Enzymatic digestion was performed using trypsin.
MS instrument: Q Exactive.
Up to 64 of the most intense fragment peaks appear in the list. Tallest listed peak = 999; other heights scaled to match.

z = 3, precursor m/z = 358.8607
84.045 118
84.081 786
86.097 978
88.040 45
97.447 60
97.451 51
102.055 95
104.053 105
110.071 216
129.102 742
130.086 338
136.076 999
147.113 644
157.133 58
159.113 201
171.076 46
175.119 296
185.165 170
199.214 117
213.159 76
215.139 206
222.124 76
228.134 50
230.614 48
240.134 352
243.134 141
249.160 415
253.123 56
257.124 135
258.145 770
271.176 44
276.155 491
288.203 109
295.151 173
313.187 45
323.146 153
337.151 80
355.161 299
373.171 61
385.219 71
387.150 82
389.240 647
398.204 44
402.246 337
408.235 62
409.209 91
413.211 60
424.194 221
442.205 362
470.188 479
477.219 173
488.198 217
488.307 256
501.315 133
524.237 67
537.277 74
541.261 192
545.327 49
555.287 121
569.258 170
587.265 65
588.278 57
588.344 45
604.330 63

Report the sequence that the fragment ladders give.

In neutral form, the 3+ precursor at m/z 358.8607 has a mass of 1073.560 Da.

The y ladder begins at 19.018 (water plus a proton) and is read from the C-terminus:
y1 147.113: +128.095 = K
y2 276.155: +129.042 = E
y3 389.240: +113.085 = L/I
y4 488.307: +99.067 = V
Final y -> MH+: 586.26 = a stretch of undetermined residues

The b ladder begins at 1.007 (a proton) and is read from the N-terminus:
b2 258.145: +257.138 = a gap (could be E + K, or R + T, in either order)
b3 373.171: +115.026 = D
b4 488.198: +115.027 = D
b5 587.265: +99.067 = V

Sequence with mass gaps: [257.138 Da]DDVVLEK. Any L could be I.

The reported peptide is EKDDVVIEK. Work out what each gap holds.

EK weighs 257.138, for the gap of 257.138.
The whole peptide comes to 1073.560 Da, against 1073.560 measured.

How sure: 0.99
Ion assignments:
- imm. E-H2O, 84.045
- imm. K-NH3, 84.081
- imm. L/I, 86.097
- imm. D, 88.040
- a1, 102.055
- y1-H2O, 129.102
- y1-NH3, 130.086
- y1, 147.113
- internal VI-CO, 185.165
- internal VI, 213.159
- internal IE-CO, 215.139
- b2-H2O, 240.134
- internal IE, 243.134
- b2, 258.145
- y2, 276.155
- b3-H2O, 355.161
- b3, 373.171
- y3, 389.240
- b4-H2O, 470.188
- b4, 488.198
- y4, 488.307
- b5-H2O, 569.258
- b5, 587.265